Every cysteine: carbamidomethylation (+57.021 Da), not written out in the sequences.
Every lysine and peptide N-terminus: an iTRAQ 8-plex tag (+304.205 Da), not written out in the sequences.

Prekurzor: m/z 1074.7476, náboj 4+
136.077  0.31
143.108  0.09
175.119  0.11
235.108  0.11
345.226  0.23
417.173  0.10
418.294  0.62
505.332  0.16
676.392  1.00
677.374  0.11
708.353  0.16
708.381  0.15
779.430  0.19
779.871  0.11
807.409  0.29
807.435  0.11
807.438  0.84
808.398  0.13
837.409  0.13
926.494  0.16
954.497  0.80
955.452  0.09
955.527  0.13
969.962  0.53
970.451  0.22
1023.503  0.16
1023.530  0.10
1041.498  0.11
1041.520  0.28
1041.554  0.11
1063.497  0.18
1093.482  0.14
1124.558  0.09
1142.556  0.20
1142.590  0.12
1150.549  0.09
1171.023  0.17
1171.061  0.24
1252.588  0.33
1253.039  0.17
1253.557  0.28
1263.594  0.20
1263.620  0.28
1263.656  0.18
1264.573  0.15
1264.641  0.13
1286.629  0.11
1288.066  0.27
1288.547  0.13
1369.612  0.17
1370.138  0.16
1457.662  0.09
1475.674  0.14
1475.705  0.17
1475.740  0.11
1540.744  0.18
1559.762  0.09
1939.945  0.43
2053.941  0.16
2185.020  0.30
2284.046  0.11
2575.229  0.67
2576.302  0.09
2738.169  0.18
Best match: LSGNMFSTGSGNTYAYGVMDSGYRPDLSPEEAYELGR
Confidence: firm
PTMs: only the fixed ones; Precursor mass error: -2.7 ppm; Bonds covered: 24 of 36; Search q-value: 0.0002; From protein: Proteasome subunit beta (PSMB8, A0A2D0UUN5); Precursor neutral mass: 4294.961 Da
Marked peaks: 175.119 y(1) +R; 345.226 y(3) +LG; 708.381 y(6) +AYE; 837.409 y(7) +E; 1063.497 y(9) +PE; 1150.549 y(10) +S; 1263.620 y(11) +L; 1475.705 y(13) +PD; 969.962 y(17)²⁺; 2053.941 y(18) +D; 2185.020 y(19) +M; 2284.046 y(20) +V; 1171.061 y(21)²⁺ +G; 1252.588 y(22)²⁺ +Y; 1288.066 y(23)²⁺ +A; 1369.612 y(24)²⁺ +Y; 1264.573 y(35)³⁺; 418.294 b(1) +L; 505.332 b(2) +S; 676.392 b(4) +GN; 807.435 b(5) +M; 954.497 b(6) +F; 1041.520 b(7) +S; 1142.590 b(8) +T; 1286.629 b(10) +GS; 1457.662 y(13)-H2O; 807.409 y(14)-H2O²⁺; 1023.530 b(7)-H2O; 1124.558 b(8)-H2O; 1540.744 b(13)-H2O; 235.108 FS internal; 136.077 immonium Y

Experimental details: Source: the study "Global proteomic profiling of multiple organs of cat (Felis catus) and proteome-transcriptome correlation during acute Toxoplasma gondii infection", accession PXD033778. Sample: Felis catus. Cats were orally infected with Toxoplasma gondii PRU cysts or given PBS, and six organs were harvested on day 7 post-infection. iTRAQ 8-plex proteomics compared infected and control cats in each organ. Sample details: time: 7 days post-infection. Protein cleavage by trypsin. Instrument for these spectra: TripleTOF 5600.